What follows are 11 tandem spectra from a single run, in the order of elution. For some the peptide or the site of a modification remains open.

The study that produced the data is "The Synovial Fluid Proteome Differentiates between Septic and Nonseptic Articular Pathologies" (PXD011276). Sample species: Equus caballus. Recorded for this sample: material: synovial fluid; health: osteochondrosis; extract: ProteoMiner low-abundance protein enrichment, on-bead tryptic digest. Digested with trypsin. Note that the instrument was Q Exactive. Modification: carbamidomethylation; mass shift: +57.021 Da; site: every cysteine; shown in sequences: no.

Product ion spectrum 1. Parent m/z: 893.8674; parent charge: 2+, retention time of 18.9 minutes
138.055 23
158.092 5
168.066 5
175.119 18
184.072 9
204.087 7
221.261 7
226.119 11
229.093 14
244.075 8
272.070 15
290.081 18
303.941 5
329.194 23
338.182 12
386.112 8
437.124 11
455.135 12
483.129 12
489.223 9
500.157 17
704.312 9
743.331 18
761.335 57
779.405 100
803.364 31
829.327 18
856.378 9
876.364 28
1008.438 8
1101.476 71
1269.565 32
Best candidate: ECNNPAPQN[Deamidated]GGASCPGR
Estimated confidence: 99%
Mass error: +2.4 ppm
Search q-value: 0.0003
Identified fragments:
mz,ion
158.092,y1-NH3
175.119,y1
226.119,int(PQ)
229.093,int(NN)
272.070,b2-H2O
290.081,b2
329.194,y3
386.112,b3-H2O
489.223,y4
500.157,b4-H2O
704.312,y7
743.331,y8-H2O
761.335,y8
876.364,y9
1101.476,y11
1269.565,y13

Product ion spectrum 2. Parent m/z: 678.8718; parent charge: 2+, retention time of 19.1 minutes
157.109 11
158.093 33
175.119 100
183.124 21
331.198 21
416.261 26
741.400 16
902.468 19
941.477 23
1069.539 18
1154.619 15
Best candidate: RAQVSAQAEQLR
Estimated confidence: 90%
Mass error: +1.5 ppm
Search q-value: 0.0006
Specificity: one end was not made by the enzyme
Identified fragments:
mz,ion
157.109,y1-H2O
158.093,y1-NH3
175.119,y1
416.261,y3
741.400,b7
902.468,y8
941.477,b9
1069.539,b10

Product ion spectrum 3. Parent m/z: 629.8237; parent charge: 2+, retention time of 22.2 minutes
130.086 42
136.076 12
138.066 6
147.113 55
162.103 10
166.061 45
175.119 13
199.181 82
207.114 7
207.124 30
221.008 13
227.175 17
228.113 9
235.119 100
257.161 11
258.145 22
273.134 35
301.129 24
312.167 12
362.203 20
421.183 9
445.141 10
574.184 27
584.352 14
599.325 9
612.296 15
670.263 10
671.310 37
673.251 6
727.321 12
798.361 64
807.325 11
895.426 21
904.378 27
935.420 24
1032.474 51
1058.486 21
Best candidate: LLPHADEVSQK plus a sodium ion in place of a proton (+21.982 Da), site not determined
Estimated confidence: 90%
Identified fragments:
mz,ion
130.086,y1-NH3
147.113,y1
199.181,a2
207.124,int(PH-CO)
227.175,b2
235.119,int(PH)
257.161,y2-H2O
258.145,y2-NH3
362.203,y3
421.183,int(PHAD)
612.296,y5
727.321,y6
935.420,y8
1032.474,y9

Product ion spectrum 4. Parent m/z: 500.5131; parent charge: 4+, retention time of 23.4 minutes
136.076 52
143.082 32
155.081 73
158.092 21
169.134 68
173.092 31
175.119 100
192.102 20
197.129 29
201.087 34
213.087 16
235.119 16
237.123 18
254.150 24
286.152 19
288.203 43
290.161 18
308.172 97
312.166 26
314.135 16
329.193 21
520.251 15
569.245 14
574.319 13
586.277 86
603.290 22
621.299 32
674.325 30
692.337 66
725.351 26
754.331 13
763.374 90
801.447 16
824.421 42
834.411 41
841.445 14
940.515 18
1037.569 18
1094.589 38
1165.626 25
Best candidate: VAHPN[Deamidated]TAAAAGPVVRPCPGR
Estimated confidence: 95%
Mass error: +0.8 ppm
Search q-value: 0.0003
Identified fragments:
mz,ion
143.082,int(AA)
155.081,int(GP)
158.092,y1-NH3
169.134,int(PV-CO)
173.092,int(TA)
175.119,y1
197.129,int(PV)
213.087,int(PN[Deamidated])
235.119,int(HP)
254.150,int(GPV)
290.161,b3-H2O
308.172,b3
312.166,y3-NH3
314.135,int(PN[Deamidated]T)
329.193,y3
520.251,b5
569.245,y5-NH3
586.277,y5
603.290,b6-H2O
621.299,b6
674.325,b7-H2O
692.337,b7
725.351,y6-NH3
763.374,b8
824.421,y7-NH3
834.411,b9
841.445,y7
940.515,y8
1037.569,y9
1094.589,y10
1165.626,y11

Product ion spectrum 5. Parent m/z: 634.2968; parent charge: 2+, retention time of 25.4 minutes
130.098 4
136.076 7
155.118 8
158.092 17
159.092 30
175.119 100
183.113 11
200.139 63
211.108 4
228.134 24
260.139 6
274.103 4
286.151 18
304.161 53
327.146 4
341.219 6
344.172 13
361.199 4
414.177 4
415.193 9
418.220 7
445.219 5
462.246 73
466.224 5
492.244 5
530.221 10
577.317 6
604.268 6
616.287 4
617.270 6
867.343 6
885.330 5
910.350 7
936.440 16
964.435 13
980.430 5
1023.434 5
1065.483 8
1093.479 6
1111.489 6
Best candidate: NLIEQTNEER, carrying a sodium ion in place of a proton (+21.982 Da) at an undetermined site
Estimated confidence: 90%
Identified fragments:
mz,ion
158.092,y1-NH3
175.119,y1
200.139,a2
211.108,b2-NH3
228.134,b2
286.151,y2-H2O
304.161,y2
341.219,b3
415.193,y3-H2O
492.244,b4
530.221,y4-NH3
910.350,y7-NH3
936.440,a8
964.435,b8
1023.434,y8-NH3
1065.483,a9
1093.479,b9

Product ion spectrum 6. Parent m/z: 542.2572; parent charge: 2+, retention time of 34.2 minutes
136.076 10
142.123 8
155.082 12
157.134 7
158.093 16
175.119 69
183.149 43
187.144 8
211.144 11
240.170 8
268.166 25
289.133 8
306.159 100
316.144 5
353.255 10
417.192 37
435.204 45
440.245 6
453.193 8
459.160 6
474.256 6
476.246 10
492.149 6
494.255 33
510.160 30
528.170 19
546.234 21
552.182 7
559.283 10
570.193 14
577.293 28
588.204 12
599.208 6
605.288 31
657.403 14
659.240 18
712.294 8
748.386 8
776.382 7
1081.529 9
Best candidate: LTPLAEEMR with an aluminium ion in place of three protons (+23.958 Da) (unlocalised)
Estimated confidence: 90%
Identified fragments:
mz,ion
158.093,y1-NH3
175.119,y1
183.149,int(PL-CO)
187.144,a2
211.144,int(PL)
289.133,y2-NH3
306.159,y2
417.192,y3-H2O
435.204,y3
570.193,y4-H2O
588.204,y4
659.240,y5

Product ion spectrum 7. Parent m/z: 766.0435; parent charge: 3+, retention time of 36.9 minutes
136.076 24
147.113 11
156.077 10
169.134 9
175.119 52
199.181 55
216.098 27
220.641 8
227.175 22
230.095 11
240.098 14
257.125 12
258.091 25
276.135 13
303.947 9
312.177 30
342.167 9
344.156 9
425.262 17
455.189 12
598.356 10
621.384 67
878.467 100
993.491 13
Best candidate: LLSQQQADGSFQDPCPVIHR
Estimated confidence: 90%
Mass error: +0.9 ppm
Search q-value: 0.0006
Specificity: one end was not made by the enzyme
Identified fragments:
mz,ion
175.119,y1
199.181,a2
216.098,int(SQ)
227.175,b2
230.095,int(PC-CO)
257.125,int(QQ)
258.091,int(PC)
276.135,int(FQ)
312.177,y2
344.156,int(SQQ)
425.262,y3
621.384,y5
878.467,y7
993.491,y8

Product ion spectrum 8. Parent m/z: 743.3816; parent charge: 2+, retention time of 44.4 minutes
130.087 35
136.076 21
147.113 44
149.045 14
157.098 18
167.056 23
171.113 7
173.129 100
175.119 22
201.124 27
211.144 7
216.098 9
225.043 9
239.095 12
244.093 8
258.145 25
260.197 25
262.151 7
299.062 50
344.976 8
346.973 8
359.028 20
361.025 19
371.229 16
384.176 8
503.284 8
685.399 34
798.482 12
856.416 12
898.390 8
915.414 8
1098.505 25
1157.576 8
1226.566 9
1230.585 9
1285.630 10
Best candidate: SLGASLTPYADQLK with a sodium ion in place of a proton (+21.982 Da); the site is not settled
Estimated confidence: 90%
Identified fragments:
mz,ion
130.087,y1-NH3
136.076,immonium Y
147.113,y1
171.113,int(LG)
173.129,a2
201.124,b2
216.098,int(GAS)
258.145,b3
260.197,y2
371.229,y3-NH3
856.416,y7
1098.505,b11
1157.576,y10
1226.566,b12
1285.630,y12

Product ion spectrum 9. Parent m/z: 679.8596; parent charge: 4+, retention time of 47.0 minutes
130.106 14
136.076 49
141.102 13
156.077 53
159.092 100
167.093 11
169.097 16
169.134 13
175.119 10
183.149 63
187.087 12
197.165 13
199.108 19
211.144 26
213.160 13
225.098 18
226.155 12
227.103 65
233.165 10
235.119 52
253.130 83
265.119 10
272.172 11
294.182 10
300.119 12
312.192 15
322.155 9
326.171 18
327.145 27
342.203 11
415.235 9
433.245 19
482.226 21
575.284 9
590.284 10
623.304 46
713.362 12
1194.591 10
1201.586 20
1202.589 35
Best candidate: KIPITYDNGFLFIHTDKPVYTPH
Estimated confidence: 60%
Identified fragments:
mz,ion
136.076,immonium Y
156.077,y1
235.119,y2-H2O
253.130,y2
294.182,int(PIT-H2O)
312.192,int(PIT)
590.284,int(PITYD)
713.362,y6
1194.591,y10

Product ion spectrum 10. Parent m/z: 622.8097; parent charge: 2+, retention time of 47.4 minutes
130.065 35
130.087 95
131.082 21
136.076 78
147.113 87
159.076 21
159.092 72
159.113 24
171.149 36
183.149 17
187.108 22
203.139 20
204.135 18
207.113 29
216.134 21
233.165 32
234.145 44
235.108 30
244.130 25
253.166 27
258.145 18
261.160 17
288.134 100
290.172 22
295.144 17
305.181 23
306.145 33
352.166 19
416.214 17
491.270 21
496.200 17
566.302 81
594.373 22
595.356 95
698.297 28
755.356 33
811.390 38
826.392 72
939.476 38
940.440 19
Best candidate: ASFLAAIDEASK plus a sodium ion in place of a proton (+21.982 Da), site not determined
Estimated confidence: 90%
Identified fragments:
mz,ion
130.087,y1-NH3
131.082,a2
147.113,y1
159.076,b2
207.113,int(SF-CO)
216.134,y2-H2O
233.165,int(FL-CO)
234.145,y2
235.108,int(SF)
261.160,int(FL)
288.134,b3-H2O
305.181,y3
306.145,b3
416.214,y4-H2O
755.356,y7
811.390,b8
826.392,y8
939.476,y9
940.440,b9

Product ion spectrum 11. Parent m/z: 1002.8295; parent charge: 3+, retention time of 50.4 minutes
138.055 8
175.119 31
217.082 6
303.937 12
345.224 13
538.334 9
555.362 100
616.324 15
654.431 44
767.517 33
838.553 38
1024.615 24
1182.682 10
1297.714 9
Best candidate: LSSGSVSETQNFEQNTDGTGQ[Deamidated]AIVPIAVR
Estimated confidence: 85%
Mass error: +3.0 ppm
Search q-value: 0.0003
Identified fragments:
mz,ion
175.119,y1
217.082,int(SE)
345.224,y3
538.334,y5-NH3
555.362,y5
654.431,y6
767.517,y7
838.553,y8
1024.615,y10
1182.682,y12
1297.714,y13